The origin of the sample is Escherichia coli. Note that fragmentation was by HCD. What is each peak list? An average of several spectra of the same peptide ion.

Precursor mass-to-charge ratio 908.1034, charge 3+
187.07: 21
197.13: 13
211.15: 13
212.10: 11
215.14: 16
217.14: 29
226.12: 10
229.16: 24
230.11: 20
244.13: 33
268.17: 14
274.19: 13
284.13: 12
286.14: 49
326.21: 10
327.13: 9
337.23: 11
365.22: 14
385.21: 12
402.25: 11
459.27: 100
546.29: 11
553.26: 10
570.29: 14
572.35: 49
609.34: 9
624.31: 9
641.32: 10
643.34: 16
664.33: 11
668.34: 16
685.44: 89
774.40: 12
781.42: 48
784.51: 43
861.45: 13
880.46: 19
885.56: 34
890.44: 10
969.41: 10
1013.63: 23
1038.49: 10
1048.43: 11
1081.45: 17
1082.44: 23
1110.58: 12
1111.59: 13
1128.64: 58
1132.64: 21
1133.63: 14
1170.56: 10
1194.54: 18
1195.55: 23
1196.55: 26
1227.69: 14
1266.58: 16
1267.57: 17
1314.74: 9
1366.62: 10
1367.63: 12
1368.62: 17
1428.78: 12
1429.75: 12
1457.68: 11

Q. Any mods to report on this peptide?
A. Yes. Modification(s): cysteinylation on C8 and oxidation on M12.

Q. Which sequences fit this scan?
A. GEVVNAAC(+119.00)AVNM(+15.99)NSVDQTVLLGQVR (prob. 99%)

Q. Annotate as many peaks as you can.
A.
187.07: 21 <b2>
197.13: 13 <?>
211.15: 13 <?>
212.10: 11 <int(QT-H2O)>
215.14: 16 <?>
217.14: 29 <?>
226.12: 10 <?>
229.16: 24 <?>
230.11: 20 <int(QT)>
244.13: 33 <?>
268.17: 14 <?>
274.19: 13 <y2>
284.13: 12 <?>
286.14: 49 <b3>
326.21: 10 <?>
327.13: 9 <?>
337.23: 11 <?>
365.22: 14 <?>
385.21: 12 <b4>
402.25: 11 <y3>
459.27: 100 <y4>
546.29: 11 <?>
553.26: 10 <b6-NH3>
570.29: 14 <b6>
572.35: 49 <y5>
609.34: 9 <?>
624.31: 9 <?>
641.32: 10 <b7>
643.34: 16 <?>
664.33: 11 <?>
668.34: 16 <?>
685.44: 89 <y6>
774.40: 12 <?>
781.42: 48 <?>
784.51: 43 <y7>
861.45: 13 <?>
880.46: 19 <?>
885.56: 34 <y8>
890.44: 10 <?>
969.41: 10 <?>
1013.63: 23 <?>
1038.49: 10 <?>
1048.43: 11 <?>
1081.45: 17 <?>
1082.44: 23 <?>
1110.58: 12 <?>
1111.59: 13 <?>
1128.64: 58 <y10>
1132.64: 21 <?>
1133.63: 14 <?>
1170.56: 10 <?>
1194.54: 18 <?>
1195.55: 23 <?>
1196.55: 26 <?>
1227.69: 14 <?>
1266.58: 16 <?>
1267.57: 17 <?>
1314.74: 9 <y12>
1366.62: 10 <?>
1367.63: 12 <?>
1368.62: 17 <?>
1428.78: 12 <y13>
1429.75: 12 <?>
1457.68: 11 <?>

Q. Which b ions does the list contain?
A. b2, b3, b4, b6 and b7.